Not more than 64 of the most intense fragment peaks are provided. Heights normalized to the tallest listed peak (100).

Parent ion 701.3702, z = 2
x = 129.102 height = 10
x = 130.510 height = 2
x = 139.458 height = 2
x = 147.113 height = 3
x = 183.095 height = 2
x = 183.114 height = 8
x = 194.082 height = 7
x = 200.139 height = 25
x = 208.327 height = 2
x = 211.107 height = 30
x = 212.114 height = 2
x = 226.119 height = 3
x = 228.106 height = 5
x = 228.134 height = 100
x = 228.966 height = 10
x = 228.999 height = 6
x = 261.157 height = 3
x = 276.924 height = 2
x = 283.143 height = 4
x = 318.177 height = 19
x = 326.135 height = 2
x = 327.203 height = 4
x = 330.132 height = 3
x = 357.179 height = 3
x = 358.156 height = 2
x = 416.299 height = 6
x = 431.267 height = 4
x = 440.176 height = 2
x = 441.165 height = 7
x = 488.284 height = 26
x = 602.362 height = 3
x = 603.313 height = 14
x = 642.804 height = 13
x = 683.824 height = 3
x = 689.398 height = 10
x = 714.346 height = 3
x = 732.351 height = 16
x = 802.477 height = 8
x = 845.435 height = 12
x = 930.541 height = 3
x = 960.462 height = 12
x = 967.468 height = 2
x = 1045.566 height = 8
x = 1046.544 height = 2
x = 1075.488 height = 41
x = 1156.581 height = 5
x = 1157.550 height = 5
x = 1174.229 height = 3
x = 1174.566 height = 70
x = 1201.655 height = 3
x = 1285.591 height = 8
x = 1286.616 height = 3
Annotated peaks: 147.113 -> y1, 416.299 -> y3, 602.362 -> y5, 689.398 -> y6, 802.477 -> y7, 930.541 -> y8, 1045.566 -> y9, 228.134 -> b2, 357.179 -> b3, 129.102 -> y1-H2O, 1156.581 -> y10-H2O, 211.107 -> b2-NH3, 200.139 -> a2
Top candidate: NLEDQISADLRK
Confidence: 0.99
Modified residues: none | Chemical formula: C58H100N18O22 | Precursor mass error: -0.1 ppm | Bond coverage: 8 of 11 | Stretches of unproven order: N1-L2, A8-D9, L10-R11

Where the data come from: Conditions of this sample: organism: Metallosphaera javensis; material: whole cells; treatment: none (host monoculture). Cleaved with trypsin. Acquired on Orbitrap Exploris 480 with HCD.